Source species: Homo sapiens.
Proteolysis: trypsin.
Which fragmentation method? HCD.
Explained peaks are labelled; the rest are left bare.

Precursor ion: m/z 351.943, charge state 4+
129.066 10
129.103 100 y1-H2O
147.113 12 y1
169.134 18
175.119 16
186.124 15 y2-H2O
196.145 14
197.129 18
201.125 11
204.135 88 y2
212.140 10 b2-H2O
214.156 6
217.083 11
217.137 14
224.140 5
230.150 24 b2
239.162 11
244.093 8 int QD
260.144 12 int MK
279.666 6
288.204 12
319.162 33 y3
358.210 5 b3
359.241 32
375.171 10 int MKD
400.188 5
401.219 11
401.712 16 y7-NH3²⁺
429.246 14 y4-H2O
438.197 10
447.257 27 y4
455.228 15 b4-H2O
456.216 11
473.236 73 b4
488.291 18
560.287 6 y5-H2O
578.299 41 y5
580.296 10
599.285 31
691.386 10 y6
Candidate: TKQDIQIMKDGK
Conf.: very high
Modified residues: none; Formula: C59H105N17O20S; Source protein: Serine protease inhibitor Kazal-type 4 (SPINK4, O60575); Residues: 74-85; Order taken from the database: T1-K2, I5-Q6